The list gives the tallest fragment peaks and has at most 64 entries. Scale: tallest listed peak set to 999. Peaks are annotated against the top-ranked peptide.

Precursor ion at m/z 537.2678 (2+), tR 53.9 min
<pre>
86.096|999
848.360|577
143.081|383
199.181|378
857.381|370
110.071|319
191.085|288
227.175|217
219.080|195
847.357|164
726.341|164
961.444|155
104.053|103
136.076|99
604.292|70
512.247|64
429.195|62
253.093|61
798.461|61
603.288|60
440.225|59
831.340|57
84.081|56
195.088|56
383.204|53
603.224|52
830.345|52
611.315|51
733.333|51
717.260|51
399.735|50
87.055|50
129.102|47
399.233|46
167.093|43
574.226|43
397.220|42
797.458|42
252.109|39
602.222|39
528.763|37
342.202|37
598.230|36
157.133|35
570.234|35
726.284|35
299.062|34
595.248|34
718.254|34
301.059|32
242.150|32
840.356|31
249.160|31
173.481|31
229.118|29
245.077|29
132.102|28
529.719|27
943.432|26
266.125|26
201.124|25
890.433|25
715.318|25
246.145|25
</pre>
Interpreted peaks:
y1 +L: 132.102
y2 +N: 246.145
y3 +H: 383.204
y4 +G: 440.225
y5 +Y: 603.288
y7 +DE: 847.357
b2 +IL: 227.175
b3 +D: 342.202
y2-NH3: 229.118
a2: 199.181
internal GH-CO: 167.093
internal GH: 195.088
internal DE: 245.077
internal HN: 252.109
imm L/I: 86.096
imm N: 87.055
imm H: 110.071
imm Y: 136.076
Interpretation: ILDEYGHNL (secure, 99%)
Modified residues: none; Cleavages seen: 7 of 8; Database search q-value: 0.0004; Protein match: Neuralized-like protein 4 (NEURL4, Q96JN8); Residues: 621-629; Taxon: Homo sapiens; Neutral mass: 1072.521 Da; Order not fixed by the main ion series: none
Probable co-eluting peptide: SMMDVDHQI, 2+, precursor 538.23. Ions: b2 219.080, y3 397.220, y4 512.247, y5 611.315, y6 726.341, y7 857.381

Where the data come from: The specimen is from Homo sapiens. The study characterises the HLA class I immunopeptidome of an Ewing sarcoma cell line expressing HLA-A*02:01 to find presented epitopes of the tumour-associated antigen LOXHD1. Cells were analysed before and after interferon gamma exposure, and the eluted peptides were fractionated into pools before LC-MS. Sample details: run type: fraction series; strain: SK-N-MC expressing HLA-A*02:01; material: cells; health: Ewing sarcoma; treatment: interferon gamma; dose: 100 IU/mL; time: 24 h; extract: HLA class I peptides (bb7.2 immunoprecipitation); fraction: 7. Protease: none. Run on Orbitrap Fusion, fragmented with HCD.